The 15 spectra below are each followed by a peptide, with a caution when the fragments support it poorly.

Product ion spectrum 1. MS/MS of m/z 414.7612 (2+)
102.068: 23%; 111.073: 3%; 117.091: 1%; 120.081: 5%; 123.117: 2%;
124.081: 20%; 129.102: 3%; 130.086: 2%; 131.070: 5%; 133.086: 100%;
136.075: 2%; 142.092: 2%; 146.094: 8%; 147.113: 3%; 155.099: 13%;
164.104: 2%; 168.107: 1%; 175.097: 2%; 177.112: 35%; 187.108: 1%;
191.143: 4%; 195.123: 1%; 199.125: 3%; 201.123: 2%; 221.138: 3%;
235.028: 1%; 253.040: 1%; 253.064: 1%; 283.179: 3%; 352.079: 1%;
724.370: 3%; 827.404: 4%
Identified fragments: no ion series assigned
Top candidate: no peptide assigned

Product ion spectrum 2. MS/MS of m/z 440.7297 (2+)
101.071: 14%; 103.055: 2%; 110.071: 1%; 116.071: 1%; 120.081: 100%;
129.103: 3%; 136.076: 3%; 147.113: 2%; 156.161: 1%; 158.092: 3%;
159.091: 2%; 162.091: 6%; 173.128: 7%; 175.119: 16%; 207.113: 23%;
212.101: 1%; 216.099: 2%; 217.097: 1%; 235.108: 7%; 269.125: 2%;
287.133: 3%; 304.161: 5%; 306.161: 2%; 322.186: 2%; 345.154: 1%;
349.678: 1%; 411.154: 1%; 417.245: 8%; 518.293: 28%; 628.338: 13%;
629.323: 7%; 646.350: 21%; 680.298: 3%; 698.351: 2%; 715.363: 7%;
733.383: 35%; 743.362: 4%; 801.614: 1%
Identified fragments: 175.12 = y1 | 304.16 = y2 | 417.25 = y3 | 518.29 = y4 | 646.35 = y5 | 733.38 = y6 | 235.11 = b2 | 158.09 = y1-NH3 | 287.13 = y2-NH3 | 628.34 = y5-H2O | 629.32 = y5-NH3 | 217.10 = b2-H2O | 345.15 = b3-H2O | 207.11 = a2 | 216.10 = int SQ | 101.07 = immonium Q | 120.08 = immonium F
Top candidate: FSQTLER
Certainty: good, 95%
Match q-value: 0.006
Order not shown by the fragments: none

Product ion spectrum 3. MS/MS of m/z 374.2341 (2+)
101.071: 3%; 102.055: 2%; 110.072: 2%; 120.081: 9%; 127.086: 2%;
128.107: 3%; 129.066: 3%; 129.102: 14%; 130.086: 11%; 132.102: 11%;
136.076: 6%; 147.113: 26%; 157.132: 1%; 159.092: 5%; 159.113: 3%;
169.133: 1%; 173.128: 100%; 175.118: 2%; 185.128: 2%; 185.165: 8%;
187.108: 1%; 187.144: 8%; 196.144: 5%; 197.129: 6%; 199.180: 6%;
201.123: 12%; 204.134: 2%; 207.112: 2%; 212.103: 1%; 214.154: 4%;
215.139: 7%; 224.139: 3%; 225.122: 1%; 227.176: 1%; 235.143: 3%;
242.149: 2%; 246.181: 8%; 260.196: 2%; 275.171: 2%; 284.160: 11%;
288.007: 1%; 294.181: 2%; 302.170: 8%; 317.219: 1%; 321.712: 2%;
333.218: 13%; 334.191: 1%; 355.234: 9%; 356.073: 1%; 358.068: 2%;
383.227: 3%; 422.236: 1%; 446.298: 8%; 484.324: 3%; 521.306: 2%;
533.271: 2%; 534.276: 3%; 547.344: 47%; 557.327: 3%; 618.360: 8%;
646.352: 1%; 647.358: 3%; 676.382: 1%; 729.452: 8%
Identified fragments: 147.11 = y1 | 246.18 = y2 | 446.30 = y4 | 547.34 = y5 | 201.12 = b2 | 302.17 = b3 | 129.10 = y1-H2O | 130.09 = y1-NH3 | 215.14 = y4-NH3²⁺ | 321.71 = y6-H2O²⁺ | 284.16 = b3-H2O | 173.13 = a2 | 159.11 = int SV-CO | 187.11 = int SV
Top candidate: SLTLSVK
Certainty: speculative, 35%
Other candidates: SITLSVK - speculative, 25%; another sequence or form - tentative, 40%
I/L variants: identical fragment masses.

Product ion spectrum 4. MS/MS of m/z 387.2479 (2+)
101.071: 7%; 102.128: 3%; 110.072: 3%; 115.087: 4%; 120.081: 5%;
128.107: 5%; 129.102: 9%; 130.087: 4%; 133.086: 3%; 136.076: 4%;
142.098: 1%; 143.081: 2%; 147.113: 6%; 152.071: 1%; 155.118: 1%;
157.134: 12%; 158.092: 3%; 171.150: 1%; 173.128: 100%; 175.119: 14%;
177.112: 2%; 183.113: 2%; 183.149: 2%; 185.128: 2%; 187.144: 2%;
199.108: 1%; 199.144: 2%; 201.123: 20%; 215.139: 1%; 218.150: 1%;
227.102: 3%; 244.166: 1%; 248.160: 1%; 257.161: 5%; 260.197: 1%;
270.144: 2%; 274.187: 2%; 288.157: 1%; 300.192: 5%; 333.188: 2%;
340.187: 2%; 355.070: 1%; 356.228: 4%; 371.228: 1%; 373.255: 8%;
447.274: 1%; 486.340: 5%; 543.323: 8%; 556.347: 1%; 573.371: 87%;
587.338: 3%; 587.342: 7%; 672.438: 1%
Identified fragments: 175.12 = y1 | 274.19 = y2 | 373.26 = y3 | 486.34 = y4 | 573.37 = y5 | 672.44 = y6 | 201.12 = b2 | 288.16 = b3 | 158.09 = y1-NH3 | 257.16 = y2-NH3 | 356.23 = y3-NH3 | 556.35 = y5-NH3 | 183.11 = b2-H2O | 270.14 = b3-H2O | 173.13 = a2 | 171.15 = int VV-CO | 199.14 = int VV | 300.19 = int VSI
Top candidate: TVSIVVR
Certainty: good, 95%
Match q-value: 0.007
Order not shown by the fragments: none

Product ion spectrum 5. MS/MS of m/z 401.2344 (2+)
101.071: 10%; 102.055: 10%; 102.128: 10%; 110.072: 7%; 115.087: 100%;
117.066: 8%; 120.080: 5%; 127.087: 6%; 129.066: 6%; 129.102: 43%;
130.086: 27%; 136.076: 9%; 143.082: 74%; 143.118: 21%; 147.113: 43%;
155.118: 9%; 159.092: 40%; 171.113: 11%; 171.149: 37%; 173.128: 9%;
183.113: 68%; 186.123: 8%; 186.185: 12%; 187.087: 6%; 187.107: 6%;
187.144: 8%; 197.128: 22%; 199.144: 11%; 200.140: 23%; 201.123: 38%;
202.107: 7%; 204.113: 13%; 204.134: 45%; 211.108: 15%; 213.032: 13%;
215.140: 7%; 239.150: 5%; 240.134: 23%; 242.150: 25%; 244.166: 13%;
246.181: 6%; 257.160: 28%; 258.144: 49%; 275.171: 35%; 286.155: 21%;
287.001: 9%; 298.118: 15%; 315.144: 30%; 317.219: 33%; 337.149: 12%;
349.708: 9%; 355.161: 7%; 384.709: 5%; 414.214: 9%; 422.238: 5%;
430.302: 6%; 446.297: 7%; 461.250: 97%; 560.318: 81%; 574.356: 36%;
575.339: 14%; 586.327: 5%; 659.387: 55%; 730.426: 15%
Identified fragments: 147.11 = y1 | 275.17 = y2 | 461.25 = y3 | 560.32 = y4 | 659.39 = y5 | 730.43 = y6 | 143.08 = b2 | 242.15 = b3 | 129.10 = y1-H2O | 130.09 = y1-NH3 | 257.16 = y2-H2O | 258.14 = y2-NH3 | 115.09 = a2 | 143.12 = int AV-CO | 171.11 = int AV | 171.15 = int VV-CO | 199.14 = int VV | 286.16 = int VW | 315.14 = int WQ | 414.21 = int VWQ | 101.07 = immonium Q | 159.09 = immonium W
Top candidate: AAVVWQK
Certainty: good, 95%
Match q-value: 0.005
Order not shown by the fragments: none

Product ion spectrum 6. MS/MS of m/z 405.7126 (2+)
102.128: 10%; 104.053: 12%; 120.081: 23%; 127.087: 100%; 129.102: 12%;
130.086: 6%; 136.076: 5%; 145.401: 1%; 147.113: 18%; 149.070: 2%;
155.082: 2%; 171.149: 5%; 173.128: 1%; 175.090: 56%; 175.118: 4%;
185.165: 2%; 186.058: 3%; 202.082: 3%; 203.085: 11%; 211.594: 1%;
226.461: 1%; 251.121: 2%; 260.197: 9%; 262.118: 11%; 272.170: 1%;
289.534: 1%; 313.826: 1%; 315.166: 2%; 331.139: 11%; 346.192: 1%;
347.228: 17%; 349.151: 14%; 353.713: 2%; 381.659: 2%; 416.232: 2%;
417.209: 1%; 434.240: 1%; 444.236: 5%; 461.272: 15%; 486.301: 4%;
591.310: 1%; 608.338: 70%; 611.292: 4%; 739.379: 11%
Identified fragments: 147.11 = y1 | 260.20 = y2 | 347.23 = y3 | 461.27 = y4 | 608.34 = y5 | 739.38 = y6 | 203.09 = b2 | 129.10 = y1-H2O | 130.09 = y1-NH3 | 591.31 = y5-NH3 | 175.09 = a2 | 202.08 = int NS | 262.12 = int FN | 315.17 = int NSL | 331.14 = int FNS-H2O | 349.15 = int FNS | 104.05 = immonium M | 120.08 = immonium F
Top candidate: AMFNSLK
Certainty: good, 95%
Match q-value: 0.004
Order not shown by the fragments: none

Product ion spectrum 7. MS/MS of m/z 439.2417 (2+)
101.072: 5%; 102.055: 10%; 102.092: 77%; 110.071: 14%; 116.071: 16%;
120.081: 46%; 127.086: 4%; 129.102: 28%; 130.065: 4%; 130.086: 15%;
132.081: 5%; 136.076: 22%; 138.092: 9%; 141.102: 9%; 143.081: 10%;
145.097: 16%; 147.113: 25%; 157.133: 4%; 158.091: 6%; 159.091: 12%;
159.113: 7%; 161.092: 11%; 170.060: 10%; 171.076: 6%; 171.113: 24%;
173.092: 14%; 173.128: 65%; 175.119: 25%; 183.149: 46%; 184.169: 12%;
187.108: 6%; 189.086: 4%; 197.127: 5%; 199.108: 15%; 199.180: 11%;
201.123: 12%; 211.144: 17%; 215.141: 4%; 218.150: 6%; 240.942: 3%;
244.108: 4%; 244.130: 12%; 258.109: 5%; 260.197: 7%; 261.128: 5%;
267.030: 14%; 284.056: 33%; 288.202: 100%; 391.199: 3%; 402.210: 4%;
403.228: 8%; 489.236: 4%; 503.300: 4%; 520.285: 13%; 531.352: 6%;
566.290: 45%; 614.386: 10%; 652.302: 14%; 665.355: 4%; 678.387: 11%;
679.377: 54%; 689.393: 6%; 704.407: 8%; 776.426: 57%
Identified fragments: 175.12 = y1 | 288.20 = y2 | 403.23 = y3 | 566.29 = y4 | 679.38 = y5 | 776.43 = y6 | 199.11 = b2 | 158.09 = y1-NH3 | 171.11 = a2 | 489.24 = int PLYD | 136.08 = immonium Y
Top candidate: TPLYDLR
Certainty: good, 95%
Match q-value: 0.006
Order not shown by the fragments: none

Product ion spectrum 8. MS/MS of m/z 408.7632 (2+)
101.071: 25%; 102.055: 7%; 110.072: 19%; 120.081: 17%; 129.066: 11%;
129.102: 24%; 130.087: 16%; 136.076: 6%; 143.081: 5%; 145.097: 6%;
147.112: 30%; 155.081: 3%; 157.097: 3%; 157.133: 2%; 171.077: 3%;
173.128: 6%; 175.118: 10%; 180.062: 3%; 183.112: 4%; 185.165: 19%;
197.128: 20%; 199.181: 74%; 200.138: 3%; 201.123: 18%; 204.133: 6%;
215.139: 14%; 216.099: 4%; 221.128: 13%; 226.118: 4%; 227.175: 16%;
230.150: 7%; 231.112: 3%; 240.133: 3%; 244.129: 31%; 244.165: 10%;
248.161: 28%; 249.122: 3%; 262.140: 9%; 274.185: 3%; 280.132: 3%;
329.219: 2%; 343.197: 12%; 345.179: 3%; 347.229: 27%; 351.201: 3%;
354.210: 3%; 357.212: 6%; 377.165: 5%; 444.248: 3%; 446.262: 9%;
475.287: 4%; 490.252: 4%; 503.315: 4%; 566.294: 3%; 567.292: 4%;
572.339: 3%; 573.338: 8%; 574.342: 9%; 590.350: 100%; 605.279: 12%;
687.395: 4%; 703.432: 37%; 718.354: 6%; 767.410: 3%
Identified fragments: 147.11 = y1 | 248.16 = y2 | 347.23 = y3 | 503.32 = y5 | 590.35 = y6 | 703.43 = y7 | 227.18 = b2 | 129.10 = y1-H2O | 130.09 = y1-NH3 | 230.15 = y2-H2O | 329.22 = y3-H2O | 215.14 = y4-NH3²⁺ | 572.34 = y6-H2O | 199.18 = a2 | 157.10 = int GV | 173.13 = int LS-CO | 183.11 = int LS-H2O | 201.12 = int LS | 226.12 = int SGV-H2O | 244.13 = int SGV | 343.20 = int SGVV | 357.21 = int LSGV
Top candidate: ILSGVVTK
Certainty: good, 90%
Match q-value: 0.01
Order not shown by the fragments: G4-V5

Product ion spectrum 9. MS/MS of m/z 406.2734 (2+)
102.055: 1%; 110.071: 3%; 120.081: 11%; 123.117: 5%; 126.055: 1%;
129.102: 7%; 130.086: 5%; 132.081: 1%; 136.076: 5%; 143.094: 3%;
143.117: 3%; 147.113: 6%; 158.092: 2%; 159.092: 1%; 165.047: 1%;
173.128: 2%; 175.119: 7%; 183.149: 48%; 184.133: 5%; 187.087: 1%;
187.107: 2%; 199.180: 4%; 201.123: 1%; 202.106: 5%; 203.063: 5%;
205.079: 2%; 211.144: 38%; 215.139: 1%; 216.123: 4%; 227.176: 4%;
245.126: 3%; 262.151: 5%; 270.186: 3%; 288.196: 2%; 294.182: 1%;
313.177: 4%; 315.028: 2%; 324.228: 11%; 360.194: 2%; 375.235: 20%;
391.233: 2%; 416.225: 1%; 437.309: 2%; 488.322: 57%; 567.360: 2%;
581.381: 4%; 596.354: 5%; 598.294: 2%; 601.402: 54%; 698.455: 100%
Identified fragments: 175.12 = y1 | 262.15 = y2 | 375.24 = y3 | 488.32 = y4 | 601.40 = y5 | 698.46 = y6 | 211.14 = b2 | 324.23 = b3 | 437.31 = b4 | 158.09 = y1-NH3 | 245.13 = y2-NH3 | 183.15 = a2 | 173.13 = int LS-CO | 199.18 = int LL-CO | 201.12 = int LS | 227.18 = int LL
Top candidate: LPLLLSR
Certainty: good, 95%
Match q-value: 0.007
Order not shown by the fragments: none

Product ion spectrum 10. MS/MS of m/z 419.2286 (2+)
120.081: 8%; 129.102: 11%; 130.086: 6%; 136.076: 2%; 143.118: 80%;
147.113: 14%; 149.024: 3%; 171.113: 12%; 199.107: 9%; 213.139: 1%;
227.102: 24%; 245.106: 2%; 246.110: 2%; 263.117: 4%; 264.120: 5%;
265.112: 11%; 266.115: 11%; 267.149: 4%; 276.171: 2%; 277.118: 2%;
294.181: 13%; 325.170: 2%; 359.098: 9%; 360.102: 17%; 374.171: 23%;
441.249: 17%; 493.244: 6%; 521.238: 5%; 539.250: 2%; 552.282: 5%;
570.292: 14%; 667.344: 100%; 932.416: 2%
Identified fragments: 147.11 = y1 | 294.18 = y2 | 441.25 = y3 | 570.29 = y4 | 667.34 = y5 | 171.11 = b2 | 129.10 = y1-H2O | 130.09 = y1-NH3 | 276.17 = y2-H2O | 552.28 = y4-H2O | 325.17 = y5-H2O²⁺ | 143.12 = a2 | 199.11 = int PE-CO | 227.10 = int PE | 277.12 = int EF | 374.17 = int PEF | 521.24 = int PEFF | 120.08 = immonium F
Top candidate: GLPEFFK
Certainty: good, 90%
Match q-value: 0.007
Order not shown by the fragments: G1-L2

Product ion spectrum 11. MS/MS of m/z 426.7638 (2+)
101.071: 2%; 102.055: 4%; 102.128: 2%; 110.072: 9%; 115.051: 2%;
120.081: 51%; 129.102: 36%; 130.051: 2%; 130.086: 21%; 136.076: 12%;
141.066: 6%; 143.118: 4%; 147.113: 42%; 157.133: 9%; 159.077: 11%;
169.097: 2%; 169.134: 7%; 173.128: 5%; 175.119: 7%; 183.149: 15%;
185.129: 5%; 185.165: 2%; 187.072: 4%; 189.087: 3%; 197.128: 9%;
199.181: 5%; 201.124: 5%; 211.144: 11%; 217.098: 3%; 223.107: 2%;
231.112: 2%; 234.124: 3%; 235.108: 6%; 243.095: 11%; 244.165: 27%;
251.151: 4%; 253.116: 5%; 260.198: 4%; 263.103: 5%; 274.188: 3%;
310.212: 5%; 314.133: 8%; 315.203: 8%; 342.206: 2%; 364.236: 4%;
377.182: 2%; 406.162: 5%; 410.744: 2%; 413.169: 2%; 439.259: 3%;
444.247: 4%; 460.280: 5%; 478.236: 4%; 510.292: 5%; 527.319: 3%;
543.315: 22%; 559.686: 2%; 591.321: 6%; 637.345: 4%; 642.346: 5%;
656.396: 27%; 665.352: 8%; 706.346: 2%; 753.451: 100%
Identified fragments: 147.11 = y1 | 244.17 = y2 | 315.20 = y3 | 444.25 = y4 | 543.32 = y5 | 656.40 = y6 | 753.45 = y7 | 197.13 = b2 | 310.21 = b3 | 129.10 = y1-H2O | 130.09 = y1-NH3 | 169.13 = a2 | 169.10 = int AP | 183.15 = int PL-CO | 211.14 = int PL | 510.29 = int PLVEA | 102.06 = immonium E
Top candidate: VPLVEAPK
Certainty: firm, 99%
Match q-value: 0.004
Order not shown by the fragments: none

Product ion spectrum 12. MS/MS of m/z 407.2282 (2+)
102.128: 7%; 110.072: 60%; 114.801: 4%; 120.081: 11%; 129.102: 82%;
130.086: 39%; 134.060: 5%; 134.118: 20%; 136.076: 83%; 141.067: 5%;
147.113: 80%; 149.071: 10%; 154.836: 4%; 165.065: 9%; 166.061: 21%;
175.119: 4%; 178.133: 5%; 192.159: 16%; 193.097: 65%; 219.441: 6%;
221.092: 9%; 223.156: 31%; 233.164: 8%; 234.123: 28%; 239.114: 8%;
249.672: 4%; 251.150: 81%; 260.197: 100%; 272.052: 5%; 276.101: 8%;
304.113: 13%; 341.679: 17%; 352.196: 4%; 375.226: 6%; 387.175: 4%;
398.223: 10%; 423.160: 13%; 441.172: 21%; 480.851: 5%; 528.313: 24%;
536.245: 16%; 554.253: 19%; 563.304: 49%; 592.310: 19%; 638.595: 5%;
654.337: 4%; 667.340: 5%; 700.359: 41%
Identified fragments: 147.11 = y1 | 260.20 = y2 | 375.23 = y3 | 563.30 = y5 | 700.36 = y6 | 251.15 = b2 | 352.20 = b3 | 554.25 = b5 | 667.34 = b6 | 129.10 = y1-H2O | 130.09 = y1-NH3 | 341.68 = y6-H2O²⁺ | 536.25 = b5-H2O | 223.16 = a2 | 398.22 = parent-H2O²⁺ | 239.11 = int HT | 304.11 = int TSD | 441.17 = int HTSD | 110.07 = immonium H
Top candidate: LHTSDLK
Certainty: good, 95%
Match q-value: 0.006
Order not shown by the fragments: none

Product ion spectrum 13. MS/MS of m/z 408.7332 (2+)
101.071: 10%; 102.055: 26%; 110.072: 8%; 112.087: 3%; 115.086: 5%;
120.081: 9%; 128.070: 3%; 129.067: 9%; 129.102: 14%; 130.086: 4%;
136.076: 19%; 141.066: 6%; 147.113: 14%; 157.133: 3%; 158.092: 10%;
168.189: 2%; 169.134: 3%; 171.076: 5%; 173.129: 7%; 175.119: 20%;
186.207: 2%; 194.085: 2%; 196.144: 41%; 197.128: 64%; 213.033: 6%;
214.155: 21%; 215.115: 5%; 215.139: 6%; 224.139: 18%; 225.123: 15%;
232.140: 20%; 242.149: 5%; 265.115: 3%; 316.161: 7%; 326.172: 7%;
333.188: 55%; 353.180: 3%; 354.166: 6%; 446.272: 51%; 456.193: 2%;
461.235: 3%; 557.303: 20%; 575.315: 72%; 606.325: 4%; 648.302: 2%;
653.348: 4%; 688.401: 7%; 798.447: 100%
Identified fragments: 175.12 = y1 | 232.14 = y2 | 333.19 = y3 | 446.27 = y4 | 575.32 = y5 | 688.40 = y6 | 242.15 = b2 | 158.09 = y1-NH3 | 215.12 = y2-NH3 | 316.16 = y3-NH3 | 557.30 = y5-H2O | 224.14 = b2-H2O | 225.12 = b2-NH3 | 353.18 = b3-H2O | 354.17 = b3-NH3 | 101.07 = a1 | 214.16 = a2 | 197.13 = int IT-H2O | 215.14 = int IT | 102.06 = immonium E | 112.09 = immonium R-NH3
Top candidate: QLEITGR
Certainty: firm, 99%
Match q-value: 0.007
Order not shown by the fragments: none

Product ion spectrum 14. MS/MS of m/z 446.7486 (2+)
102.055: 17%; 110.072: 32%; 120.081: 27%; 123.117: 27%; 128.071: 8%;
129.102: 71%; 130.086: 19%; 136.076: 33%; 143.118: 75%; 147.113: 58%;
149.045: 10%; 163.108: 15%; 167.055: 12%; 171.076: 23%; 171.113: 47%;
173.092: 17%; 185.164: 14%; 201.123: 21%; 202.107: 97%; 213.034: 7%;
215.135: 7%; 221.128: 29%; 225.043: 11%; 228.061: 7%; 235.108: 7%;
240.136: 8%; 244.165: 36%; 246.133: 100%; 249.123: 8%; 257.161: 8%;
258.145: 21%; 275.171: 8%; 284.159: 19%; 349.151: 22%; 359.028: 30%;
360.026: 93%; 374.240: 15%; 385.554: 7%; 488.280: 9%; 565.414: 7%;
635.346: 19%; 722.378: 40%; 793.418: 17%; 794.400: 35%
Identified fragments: 147.11 = y1 | 275.17 = y2 | 374.24 = y3 | 488.28 = y4 | 635.35 = y5 | 722.38 = y6 | 793.42 = y7 | 171.11 = b2 | 258.15 = b3 | 129.10 = y1-H2O | 130.09 = y1-NH3 | 257.16 = y2-H2O | 240.14 = b3-H2O | 143.12 = a2 | 349.15 = int SFN | 120.08 = immonium F
Top candidate: VASFNVQK
Certainty: firm, 99%
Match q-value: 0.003
Order not shown by the fragments: none

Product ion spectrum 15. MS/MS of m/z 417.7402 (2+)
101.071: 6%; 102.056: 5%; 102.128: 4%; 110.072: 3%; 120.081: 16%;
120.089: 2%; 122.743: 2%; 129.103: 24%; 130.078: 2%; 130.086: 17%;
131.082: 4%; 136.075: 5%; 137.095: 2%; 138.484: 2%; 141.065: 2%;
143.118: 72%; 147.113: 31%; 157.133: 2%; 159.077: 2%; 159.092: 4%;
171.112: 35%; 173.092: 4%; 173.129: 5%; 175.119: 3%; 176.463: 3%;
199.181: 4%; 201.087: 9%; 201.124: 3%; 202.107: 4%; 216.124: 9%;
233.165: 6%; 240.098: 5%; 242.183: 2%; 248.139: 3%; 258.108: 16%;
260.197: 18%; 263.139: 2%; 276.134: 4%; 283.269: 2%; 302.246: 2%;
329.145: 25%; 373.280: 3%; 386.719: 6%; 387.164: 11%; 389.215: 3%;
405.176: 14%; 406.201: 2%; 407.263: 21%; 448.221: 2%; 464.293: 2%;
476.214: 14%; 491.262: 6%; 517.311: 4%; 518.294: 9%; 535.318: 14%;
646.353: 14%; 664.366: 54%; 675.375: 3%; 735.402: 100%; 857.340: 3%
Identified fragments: 147.11 = y1 | 260.20 = y2 | 407.26 = y3 | 535.32 = y4 | 664.37 = y5 | 735.40 = y6 | 171.11 = b2 | 129.10 = y1-H2O | 130.09 = y1-NH3 | 517.31 = y4-H2O | 518.29 = y4-NH3 | 646.35 = y5-H2O | 143.12 = a2 | 173.09 = int AE-CO | 201.09 = int AE | 240.10 = int EQ-H2O | 248.14 = int QF-CO | 258.11 = int EQ | 276.13 = int QF | 329.15 = int AEQ | 387.16 = int EQF-H2O | 389.22 = int QFI | 405.18 = int EQF | 476.21 = int AEQF | 101.07 = immonium Q | 102.06 = immonium E | 120.08 = immonium F
Top candidate: VAEQFIK
Certainty: firm, 98%
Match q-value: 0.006
Order not shown by the fragments: none

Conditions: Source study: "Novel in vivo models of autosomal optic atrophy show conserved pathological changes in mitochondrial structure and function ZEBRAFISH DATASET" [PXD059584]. The sample derives from Danio rerio. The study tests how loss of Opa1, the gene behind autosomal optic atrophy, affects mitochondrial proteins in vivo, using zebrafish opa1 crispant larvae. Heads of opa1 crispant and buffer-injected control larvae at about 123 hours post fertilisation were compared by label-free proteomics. Peptides were generated by digestion with trypsin. MS used: Q Exactive. These are deconvoluted peaks, so an ion of higher charge, the precursor included, can appear at its 1+ m/z.